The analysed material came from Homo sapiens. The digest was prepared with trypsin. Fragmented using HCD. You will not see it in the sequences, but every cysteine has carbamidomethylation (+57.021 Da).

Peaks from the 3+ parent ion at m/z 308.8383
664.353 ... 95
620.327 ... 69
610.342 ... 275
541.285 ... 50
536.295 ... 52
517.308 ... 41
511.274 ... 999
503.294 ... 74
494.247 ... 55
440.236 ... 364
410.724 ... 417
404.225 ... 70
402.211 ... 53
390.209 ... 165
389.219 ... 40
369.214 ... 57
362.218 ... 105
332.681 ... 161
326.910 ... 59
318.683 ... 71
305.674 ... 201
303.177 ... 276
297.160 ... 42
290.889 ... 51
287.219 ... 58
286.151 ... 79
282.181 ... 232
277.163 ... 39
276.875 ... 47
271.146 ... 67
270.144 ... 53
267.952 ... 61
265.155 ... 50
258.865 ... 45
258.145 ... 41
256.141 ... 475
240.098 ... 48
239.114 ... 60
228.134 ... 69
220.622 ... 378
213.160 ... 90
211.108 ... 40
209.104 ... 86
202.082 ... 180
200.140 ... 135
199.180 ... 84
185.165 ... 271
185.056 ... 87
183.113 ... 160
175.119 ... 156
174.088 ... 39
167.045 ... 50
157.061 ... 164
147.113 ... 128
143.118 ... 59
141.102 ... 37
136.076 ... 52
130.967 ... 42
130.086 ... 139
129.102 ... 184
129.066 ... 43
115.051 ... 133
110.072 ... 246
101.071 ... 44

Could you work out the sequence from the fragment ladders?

Converting the precursor at m/z 308.8383 (3+) to neutral mass gives 923.493 Da.

y series, C-terminal residue first, counted from water plus a proton (19.018):
y1 175.119: +156.101 = R
y2 303.177: +128.058 = Q
y3 440.236: +137.059 = H
y4 511.274: +71.038 = A
y5 610.342: +99.068 = V
The last y ion falls 314.16 short of MH+, which corresponds to maybe K + W; order not shown

These steps get as far as <gap 314.16>VAHQR, leaving the gaps open.

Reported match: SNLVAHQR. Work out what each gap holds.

Gap 314.16 -> SNL (314.159)
The peptide's calculated mass is 923.494 Da.

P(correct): 99%
Identified fragments: {"immonium Q": 101.071, "immonium H": 110.072, "a2": 174.088, "y1": 175.119, "b2-17": 185.056, "int. LV-28": 185.165, "int. NL-28": 200.140, "b2": 202.082, "int. AH": 209.104, "int. LV": 213.160, "y3^2+": 220.622, "int. NL": 228.134, "y4^2+": 256.141, "y2-17": 286.151, "b3-18": 297.160, "y2": 303.177, "y5^2+": 305.674, "y6^2+": 362.218, "y7-17^2+": 410.724, "y3": 440.236, "y4-17": 494.247, "y4": 511.274, "y5": 610.342}